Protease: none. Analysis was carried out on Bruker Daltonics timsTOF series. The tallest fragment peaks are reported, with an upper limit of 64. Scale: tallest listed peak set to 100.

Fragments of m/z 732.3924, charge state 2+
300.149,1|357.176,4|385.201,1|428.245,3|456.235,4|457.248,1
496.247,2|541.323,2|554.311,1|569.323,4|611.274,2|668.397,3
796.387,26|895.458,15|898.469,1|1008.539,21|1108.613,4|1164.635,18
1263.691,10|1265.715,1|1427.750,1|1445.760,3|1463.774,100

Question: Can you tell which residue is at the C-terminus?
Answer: F = phenylalanine.

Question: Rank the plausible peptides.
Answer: AEVGVLVGKDRSSF
Confidence: firm, 99%

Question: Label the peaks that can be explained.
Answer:
300.149 b3
357.176 b4
385.201 EVGV internal
428.245 a5
456.235 b5
457.248 GKDR internal
496.247 y4
541.323 a6
554.311 y10 2+
569.323 b6
611.274 y5
668.397 b7
796.387 y7
895.458 y8
1008.539 y9
1164.635 y11
1263.691 y12
1463.774 p

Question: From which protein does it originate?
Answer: Profilin-1 (PFN1, P07737), residues 46 to 59.